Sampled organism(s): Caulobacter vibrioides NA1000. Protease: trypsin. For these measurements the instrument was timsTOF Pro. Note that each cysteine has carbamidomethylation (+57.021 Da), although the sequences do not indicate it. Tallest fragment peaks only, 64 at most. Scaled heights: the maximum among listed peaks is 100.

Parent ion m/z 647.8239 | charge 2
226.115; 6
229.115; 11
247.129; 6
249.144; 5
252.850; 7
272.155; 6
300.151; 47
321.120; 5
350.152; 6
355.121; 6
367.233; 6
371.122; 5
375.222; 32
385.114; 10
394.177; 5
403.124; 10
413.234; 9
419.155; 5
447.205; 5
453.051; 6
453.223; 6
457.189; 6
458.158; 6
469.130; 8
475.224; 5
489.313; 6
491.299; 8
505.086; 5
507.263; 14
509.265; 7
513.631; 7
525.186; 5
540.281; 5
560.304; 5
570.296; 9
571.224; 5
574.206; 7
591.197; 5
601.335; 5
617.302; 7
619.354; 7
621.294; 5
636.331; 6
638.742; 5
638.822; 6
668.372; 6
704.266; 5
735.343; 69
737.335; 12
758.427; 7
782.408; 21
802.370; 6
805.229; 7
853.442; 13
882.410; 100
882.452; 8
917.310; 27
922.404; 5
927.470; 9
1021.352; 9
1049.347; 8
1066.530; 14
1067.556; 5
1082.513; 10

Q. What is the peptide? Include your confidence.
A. IDALFNNAGMTK
Reliability: 0.99

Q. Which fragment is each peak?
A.
507.263 y_5
621.294 y_6 +N
735.343 y_7 +N
882.410 y_8 +F
1066.530 y_10 +AL
229.115 b_2 +ID
300.151 b_3 +A
413.234 b_4 +L
560.304 b_5 +F
272.155 a_3
638.822 precursor-H2O(2+)

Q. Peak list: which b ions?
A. b2, b3, b4 and b5.

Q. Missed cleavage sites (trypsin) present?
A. No, none.

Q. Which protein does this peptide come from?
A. D-xylose 1-dehydrogenase (CCNA_02738, A0A0H3C9W0), residues 93 to 104.